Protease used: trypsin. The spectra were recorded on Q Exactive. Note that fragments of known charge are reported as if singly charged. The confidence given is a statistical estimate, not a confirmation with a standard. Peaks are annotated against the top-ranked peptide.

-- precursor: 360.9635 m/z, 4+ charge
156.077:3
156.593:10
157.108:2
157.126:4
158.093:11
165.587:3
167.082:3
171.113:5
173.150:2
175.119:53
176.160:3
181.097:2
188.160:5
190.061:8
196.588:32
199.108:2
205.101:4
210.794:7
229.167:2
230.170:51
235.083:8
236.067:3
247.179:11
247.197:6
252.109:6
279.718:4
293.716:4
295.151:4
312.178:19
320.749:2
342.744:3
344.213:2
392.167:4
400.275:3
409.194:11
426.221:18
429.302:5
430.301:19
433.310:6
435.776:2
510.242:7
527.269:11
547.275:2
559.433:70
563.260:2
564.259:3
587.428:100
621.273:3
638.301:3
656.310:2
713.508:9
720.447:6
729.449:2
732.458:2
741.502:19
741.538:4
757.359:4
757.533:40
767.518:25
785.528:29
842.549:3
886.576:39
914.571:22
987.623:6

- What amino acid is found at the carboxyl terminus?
  Arginine, R.

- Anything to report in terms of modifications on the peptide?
  Yes. Mods: a TMT 6/10/11-plex tag on the N-terminus and a TMT 6/10/11-plex tag on K1.

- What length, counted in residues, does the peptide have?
  Length: 8 residues.

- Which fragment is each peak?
  m/z 175.12: y1
m/z 312.18: y2
m/z 156.59: y2++
m/z 426.22: y3
m/z 527.27: y4
m/z 656.31: y5
m/z 757.36: y6
m/z 587.43: b1
m/z 342.74: b2++
m/z 785.53: b3
m/z 914.57: b4
m/z 157.11: y1-H2O
m/z 158.09: y1-NH3
m/z 295.15: y2-NH3
m/z 409.19: y3-NH3
m/z 205.10: y3-NH3++
m/z 510.24: y4-NH3
m/z 638.30: y5-H2O
m/z 767.52: b3-H2O
m/z 559.43: a1
m/z 757.53: a3
m/z 886.58: a4
m/z 171.11: int. PT-CO
m/z 181.10: int. PT-H2O
m/z 199.11: int. PT
m/z 252.11: int. NH
m/z 230.17: whole tag

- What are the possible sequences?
  1. (tmt)-K(tmt)PTETNHR (confidence 99%)

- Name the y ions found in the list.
  y1, y2, y3, y4, y5 and y6.